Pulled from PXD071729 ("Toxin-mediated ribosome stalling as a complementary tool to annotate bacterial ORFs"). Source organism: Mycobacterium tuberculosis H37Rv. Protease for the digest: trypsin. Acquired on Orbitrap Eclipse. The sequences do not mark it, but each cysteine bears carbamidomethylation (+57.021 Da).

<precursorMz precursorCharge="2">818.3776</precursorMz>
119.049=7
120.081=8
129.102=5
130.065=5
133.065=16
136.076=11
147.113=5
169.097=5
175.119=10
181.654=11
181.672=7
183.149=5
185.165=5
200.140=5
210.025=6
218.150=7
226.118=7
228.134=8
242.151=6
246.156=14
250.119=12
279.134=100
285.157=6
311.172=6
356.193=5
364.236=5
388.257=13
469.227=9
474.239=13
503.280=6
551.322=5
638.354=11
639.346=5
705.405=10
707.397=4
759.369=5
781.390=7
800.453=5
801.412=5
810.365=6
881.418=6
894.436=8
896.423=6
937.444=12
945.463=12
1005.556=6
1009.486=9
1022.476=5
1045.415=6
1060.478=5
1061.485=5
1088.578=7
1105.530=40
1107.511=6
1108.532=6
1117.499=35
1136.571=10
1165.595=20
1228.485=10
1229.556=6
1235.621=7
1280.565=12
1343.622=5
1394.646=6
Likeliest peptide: AGLNYGDCFSYGLAK
Confidence in the match: 99%
Next best: nothing close
Mass error: +0.5 ppm | Bond coverage: 9 of 14 | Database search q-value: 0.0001 | Protein: Ribonuclease VapC30 (vapC30, P9WF77) | Location: 93-107 | Protein's organism: Mycobacterium tuberculosis | Precursor neutral mass: 1634.741 Da
Annotated peaks:
120.081: immonium F
129.102: y1-H2O
136.076: immonium Y
147.113: y1
200.140: y2-H2O
218.150: y2
242.151: b3
285.157: internal GLN
356.193: b4
388.257: y4
551.322: y5
638.354: y6
1060.478: y9
1061.485: y9 isotope
1117.499: y10
1280.565: y11